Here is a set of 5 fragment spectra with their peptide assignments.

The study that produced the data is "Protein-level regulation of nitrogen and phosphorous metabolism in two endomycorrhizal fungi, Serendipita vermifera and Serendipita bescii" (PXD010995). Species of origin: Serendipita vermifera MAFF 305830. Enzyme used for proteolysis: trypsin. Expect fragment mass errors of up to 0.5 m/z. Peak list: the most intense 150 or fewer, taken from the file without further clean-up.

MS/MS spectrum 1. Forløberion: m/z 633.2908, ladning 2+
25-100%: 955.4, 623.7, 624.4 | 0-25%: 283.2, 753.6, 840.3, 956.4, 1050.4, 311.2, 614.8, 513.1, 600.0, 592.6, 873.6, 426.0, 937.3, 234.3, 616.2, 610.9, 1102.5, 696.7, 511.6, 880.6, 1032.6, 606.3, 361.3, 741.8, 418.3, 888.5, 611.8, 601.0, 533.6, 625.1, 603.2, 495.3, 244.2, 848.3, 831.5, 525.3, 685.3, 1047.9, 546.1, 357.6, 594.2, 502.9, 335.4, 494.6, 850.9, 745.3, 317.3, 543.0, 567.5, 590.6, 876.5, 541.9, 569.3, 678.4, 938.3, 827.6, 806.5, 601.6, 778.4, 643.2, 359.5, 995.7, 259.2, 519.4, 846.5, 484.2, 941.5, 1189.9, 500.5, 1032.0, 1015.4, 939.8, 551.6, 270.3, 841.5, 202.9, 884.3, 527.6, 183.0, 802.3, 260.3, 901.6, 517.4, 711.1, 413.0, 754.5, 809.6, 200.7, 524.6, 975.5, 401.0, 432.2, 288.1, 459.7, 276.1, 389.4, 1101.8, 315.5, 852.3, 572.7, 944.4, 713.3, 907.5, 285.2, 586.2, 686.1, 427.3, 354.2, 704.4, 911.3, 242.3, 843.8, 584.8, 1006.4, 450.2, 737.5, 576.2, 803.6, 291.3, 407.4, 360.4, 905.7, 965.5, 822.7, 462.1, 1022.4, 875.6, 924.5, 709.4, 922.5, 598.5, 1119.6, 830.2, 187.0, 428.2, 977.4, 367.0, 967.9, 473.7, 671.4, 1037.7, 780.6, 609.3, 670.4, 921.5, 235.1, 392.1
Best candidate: YFDSGDYALSK, 0.99
Ion assignments: 234.3 y(2), 418.3 y(4), 753.6 y(7), 840.3 y(8), 955.4 y(9), 1102.5 y(10), 311.2 b(2), 426.0 b(3), 513.1 b(4), 685.3 b(6), 848.3 b(7), 1032.6 b(9), 937.3 y(9)-H2O, 495.3 b(4)-H2O, 283.2 a(2), 624.4 p-H2O^2, 686.1 b(6)+i, 754.5 y(7)+i, 841.5 y(8)+i, 938.3 y(9)-H2O+i, 956.4 y(9)+i

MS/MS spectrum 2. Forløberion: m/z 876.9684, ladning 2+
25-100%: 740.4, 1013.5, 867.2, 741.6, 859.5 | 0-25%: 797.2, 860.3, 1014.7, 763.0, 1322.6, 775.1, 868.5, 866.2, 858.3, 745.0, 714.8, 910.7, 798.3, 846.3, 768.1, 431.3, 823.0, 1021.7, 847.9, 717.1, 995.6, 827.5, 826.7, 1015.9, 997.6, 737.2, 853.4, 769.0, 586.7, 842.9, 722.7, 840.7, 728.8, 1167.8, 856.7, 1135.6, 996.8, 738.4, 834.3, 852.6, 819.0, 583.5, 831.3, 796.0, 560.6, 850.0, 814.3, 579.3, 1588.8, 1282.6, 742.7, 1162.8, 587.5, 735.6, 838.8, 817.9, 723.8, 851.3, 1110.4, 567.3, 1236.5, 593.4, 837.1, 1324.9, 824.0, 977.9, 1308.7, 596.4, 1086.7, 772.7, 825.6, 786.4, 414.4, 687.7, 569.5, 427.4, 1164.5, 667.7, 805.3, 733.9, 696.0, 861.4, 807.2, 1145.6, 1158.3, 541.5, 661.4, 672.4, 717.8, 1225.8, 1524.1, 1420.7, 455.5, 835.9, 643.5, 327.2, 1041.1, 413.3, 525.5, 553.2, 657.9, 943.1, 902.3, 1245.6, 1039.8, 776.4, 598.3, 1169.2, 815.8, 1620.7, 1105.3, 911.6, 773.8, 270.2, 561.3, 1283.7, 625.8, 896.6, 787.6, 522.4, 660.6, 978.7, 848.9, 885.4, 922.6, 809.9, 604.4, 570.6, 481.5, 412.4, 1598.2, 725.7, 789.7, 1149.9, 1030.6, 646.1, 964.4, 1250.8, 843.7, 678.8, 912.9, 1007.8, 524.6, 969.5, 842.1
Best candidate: TKIQDKEGIPPDQQR, 0.99
Ion assignments: 431.3 y(3), 643.5 y(5), 740.4 y(6), 853.4 y(7), 910.7 y(8), 1167.8 y(10), 714.8 b(6), 1013.5 b(9), 1322.6 b(12), 995.6 b(9)-H2O, 826.7 y(14)^2 or b(7)-NH3, 741.6 y(6)+i, 911.6 y(8)+i, 996.8 b(9)-H2O+i, 1014.7 b(9)+i

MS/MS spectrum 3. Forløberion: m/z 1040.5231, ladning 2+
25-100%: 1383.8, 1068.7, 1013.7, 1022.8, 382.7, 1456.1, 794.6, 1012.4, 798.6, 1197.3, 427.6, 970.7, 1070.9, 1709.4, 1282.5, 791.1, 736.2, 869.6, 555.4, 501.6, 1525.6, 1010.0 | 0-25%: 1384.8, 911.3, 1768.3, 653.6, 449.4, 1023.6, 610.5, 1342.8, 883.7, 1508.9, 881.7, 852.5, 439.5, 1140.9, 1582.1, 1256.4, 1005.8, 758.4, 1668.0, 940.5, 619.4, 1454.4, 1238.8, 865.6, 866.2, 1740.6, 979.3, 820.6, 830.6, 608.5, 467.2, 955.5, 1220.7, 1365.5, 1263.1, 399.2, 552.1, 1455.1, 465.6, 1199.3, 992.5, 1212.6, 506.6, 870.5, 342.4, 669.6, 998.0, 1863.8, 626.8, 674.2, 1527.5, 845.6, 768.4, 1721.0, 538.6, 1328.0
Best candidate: AAAQAAAAAGEEGAAAPAEEKPK, 0.99
Ion assignments: 501.6 y(4), 798.6 y(7), 869.6 y(8), 940.5 y(9), 1068.7 y(11), 1383.8 y(14), 1525.6 y(16), 1668.0 y(18), 342.4 b(4), 555.4 b(7), 883.7 b(11), 1012.4 b(12), 1282.5 b(16), 852.5 y(8)-NH3, 1508.9 y(16)-NH3, 1721.0 y(19)-H2O, 467.2 b(6)-NH3, 608.5 b(8)-H2O, 865.6 b(11)-H2O, 669.6 a(9), 870.5 y(8)+i, 1384.8 y(14)+i

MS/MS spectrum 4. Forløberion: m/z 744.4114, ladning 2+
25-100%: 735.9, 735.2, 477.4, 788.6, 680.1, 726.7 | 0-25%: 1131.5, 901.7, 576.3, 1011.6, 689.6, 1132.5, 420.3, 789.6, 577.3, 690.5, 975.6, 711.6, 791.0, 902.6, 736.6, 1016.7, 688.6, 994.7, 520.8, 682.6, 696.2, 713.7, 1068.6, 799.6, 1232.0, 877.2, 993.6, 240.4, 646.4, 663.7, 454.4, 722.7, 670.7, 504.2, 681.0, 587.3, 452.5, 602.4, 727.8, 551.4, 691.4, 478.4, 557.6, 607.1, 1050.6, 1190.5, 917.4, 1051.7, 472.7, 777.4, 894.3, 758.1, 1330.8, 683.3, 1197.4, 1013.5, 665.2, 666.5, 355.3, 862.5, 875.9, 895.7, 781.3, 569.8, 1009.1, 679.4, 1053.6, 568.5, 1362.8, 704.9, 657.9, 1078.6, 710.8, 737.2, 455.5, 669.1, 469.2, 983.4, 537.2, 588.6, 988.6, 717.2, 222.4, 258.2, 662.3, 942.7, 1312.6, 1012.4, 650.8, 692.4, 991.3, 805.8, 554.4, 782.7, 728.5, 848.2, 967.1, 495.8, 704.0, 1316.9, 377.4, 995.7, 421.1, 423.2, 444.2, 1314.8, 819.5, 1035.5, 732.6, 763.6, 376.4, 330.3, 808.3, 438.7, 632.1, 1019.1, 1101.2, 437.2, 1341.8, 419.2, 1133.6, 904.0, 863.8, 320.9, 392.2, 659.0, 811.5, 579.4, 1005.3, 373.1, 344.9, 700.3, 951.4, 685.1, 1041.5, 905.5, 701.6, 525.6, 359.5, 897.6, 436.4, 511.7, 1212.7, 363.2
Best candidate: EKVDDIVLVGGSTR, 0.99
Ion assignments: 420.3 y(4), 477.4 y(5), 576.3 y(6), 689.6 y(7), 788.6 y(8), 901.7 y(9), 1016.7 y(10), 1131.5 y(11), 680.1 y(13)^2, 587.3 b(5), 799.6 b(7), 1011.6 b(9), 1068.6 b(10), 454.4 b(4)-H2O, 682.6 b(6)-H2O, 895.7 b(8)-NH3, 993.6 b(9)-H2O, 994.7 b(9)-NH3, 1050.6 b(10)-H2O, 735.2 p-H2O^2, 478.4 y(5)+i, 789.6 y(8)+i, 902.6 y(9)+i, 995.7 b(9)-NH3+i, 1012.4 b(9)+i, 1132.5 y(11)+i

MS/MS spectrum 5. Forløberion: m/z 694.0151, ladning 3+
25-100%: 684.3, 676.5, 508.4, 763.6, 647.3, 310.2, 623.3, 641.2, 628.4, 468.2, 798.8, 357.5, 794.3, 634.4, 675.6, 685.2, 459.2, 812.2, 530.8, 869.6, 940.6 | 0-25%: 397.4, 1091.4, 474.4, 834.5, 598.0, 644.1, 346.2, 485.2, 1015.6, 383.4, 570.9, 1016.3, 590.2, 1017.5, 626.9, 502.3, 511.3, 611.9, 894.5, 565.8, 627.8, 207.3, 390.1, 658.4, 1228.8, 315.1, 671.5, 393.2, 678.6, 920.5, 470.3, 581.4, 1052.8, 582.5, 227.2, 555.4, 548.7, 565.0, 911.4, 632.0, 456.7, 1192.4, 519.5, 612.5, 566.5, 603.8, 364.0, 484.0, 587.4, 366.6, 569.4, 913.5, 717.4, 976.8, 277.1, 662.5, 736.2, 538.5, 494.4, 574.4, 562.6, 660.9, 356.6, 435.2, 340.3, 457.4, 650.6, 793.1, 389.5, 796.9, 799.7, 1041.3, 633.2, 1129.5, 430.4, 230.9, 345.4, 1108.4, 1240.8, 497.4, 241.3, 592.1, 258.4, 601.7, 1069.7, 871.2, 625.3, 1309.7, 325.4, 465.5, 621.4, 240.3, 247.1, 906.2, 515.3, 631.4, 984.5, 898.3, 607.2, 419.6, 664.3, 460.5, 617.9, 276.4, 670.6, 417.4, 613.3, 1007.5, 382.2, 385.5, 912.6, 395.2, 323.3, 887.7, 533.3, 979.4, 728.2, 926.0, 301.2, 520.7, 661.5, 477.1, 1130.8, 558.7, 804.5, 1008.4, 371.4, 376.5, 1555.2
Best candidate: AAAQAAAAAGEEGAAAPAEEKPK, 0.90
Ion assignments: 798.8 y(7), 869.6 y(8), 940.6 y(9), 728.2 y(15)^2, 763.6 y(16)^2, 834.5 y(18)^2, 623.3 y(20)^3, 555.4 b(7), 1069.7 b(13), 570.9 b(14)^2, 227.2 y(2)-NH3, 612.5 y(5)-H2O, 325.4 b(4)-NH3, 538.5 b(7)-NH3, 613.3 y(5)-H2O+i, 799.7 y(7)+i